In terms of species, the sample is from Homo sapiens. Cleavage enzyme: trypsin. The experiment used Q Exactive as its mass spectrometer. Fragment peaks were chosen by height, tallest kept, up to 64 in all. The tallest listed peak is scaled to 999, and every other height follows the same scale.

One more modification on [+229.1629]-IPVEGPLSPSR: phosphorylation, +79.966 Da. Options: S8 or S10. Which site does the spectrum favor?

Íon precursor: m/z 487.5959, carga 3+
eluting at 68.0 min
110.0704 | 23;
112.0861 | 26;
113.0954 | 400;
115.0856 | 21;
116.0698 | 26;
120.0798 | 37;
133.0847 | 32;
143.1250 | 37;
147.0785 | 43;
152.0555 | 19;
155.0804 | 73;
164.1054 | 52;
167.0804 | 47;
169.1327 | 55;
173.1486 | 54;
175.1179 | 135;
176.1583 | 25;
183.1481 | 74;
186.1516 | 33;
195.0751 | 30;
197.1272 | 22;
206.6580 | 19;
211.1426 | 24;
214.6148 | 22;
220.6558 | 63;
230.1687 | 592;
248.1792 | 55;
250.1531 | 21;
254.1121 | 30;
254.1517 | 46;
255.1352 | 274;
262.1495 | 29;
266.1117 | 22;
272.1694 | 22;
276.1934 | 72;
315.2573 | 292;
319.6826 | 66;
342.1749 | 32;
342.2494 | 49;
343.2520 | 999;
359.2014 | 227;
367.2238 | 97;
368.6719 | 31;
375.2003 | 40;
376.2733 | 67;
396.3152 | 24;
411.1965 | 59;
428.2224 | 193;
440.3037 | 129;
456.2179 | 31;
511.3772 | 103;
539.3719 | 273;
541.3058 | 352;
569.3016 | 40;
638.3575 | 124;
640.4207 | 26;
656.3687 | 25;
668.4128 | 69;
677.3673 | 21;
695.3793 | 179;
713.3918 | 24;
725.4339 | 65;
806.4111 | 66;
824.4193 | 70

With the modification on S8 there is a fit to y(2)+ at 262.1495 and y(3)+ at 359.2014; with it on S10 there is not. It sits on S8: [+229.1629]-IPVEGPLS[+79.9663]PSR.

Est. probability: 0.99
Fragment matches: 112.0861 -> R-NH3 immonium; 155.0804 -> int(GP); 169.1327 -> int(PV-CO); 175.1179 -> y(1)+; 183.1481 -> int(PL-CO); 197.1272 -> int(PV); 211.1426 -> int(PL); 214.6148 -> y(4)-H3PO4++; 230.1687 -> tag ion; 262.1495 -> y(2)+; 315.2573 -> a(1)+; 319.6826 -> y(6)-H3PO4++; 342.1749 -> y(3)-NH3+; 343.2520 -> b(1)+; 359.2014 -> y(3)+; 368.6719 -> y(6)++; 428.2224 -> y(4)-H3PO4+; 440.3037 -> b(2)+; 511.3772 -> a(3)+; 539.3719 -> b(3)+; 541.3058 -> y(5)-H3PO4+; 638.3575 -> y(6)-H3PO4+; 640.4207 -> a(4)+; 668.4128 -> b(4)+; 695.3793 -> y(7)-H3PO4+; 725.4339 -> b(5)+; 824.4193 -> y(8)-H3PO4+